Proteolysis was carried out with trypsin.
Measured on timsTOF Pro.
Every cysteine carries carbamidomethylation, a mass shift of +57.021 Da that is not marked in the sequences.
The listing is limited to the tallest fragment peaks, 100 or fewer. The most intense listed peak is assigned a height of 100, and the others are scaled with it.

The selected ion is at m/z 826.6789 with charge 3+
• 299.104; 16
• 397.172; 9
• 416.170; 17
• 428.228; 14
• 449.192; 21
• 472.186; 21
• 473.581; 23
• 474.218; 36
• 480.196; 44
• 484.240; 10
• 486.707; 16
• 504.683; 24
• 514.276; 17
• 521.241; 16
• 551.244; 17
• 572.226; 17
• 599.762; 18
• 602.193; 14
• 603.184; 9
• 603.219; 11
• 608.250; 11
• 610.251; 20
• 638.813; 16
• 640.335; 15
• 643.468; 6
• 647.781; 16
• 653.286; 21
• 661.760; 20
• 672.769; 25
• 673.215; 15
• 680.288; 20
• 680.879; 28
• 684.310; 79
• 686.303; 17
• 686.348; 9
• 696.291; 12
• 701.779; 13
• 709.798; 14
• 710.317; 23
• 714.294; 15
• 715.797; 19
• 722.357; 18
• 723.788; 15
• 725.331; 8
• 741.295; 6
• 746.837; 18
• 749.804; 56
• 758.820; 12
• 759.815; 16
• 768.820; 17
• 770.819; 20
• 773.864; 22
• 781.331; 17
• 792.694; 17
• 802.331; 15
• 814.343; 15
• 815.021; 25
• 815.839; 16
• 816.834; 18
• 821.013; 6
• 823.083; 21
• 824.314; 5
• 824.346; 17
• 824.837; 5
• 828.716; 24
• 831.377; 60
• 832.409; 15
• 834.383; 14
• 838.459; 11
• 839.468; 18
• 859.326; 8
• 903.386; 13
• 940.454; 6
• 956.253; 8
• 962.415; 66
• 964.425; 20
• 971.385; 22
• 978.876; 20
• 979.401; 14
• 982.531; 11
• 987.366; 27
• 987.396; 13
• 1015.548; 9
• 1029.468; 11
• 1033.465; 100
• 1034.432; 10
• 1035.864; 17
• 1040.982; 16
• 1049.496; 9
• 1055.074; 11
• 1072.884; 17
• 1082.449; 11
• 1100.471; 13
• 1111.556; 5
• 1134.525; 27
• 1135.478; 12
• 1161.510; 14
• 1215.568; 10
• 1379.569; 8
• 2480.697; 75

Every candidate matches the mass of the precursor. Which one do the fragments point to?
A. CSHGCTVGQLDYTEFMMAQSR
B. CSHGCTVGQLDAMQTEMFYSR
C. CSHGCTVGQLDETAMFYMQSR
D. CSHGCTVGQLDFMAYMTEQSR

C, which is CSHGCTVGQLDETAMFYMQSR.

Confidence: 0.99
Assignments: 521.241 y4, 684.310 y5, 831.377 y6, 962.415 y7, 1033.465 y8, 1134.525 y9, 602.193 b5, 859.326 b8, 987.366 b9, 1100.471 b10, 608.250 b11(2+), 672.769 b12(2+), 758.820 b14(2+), 824.346 b15(2+), 979.401 b17(2+), 814.343 y6-17, 1082.449 b10-18, 714.294 b13-18(2+), 749.804 b14-18(2+), 821.013 parent-17(3+)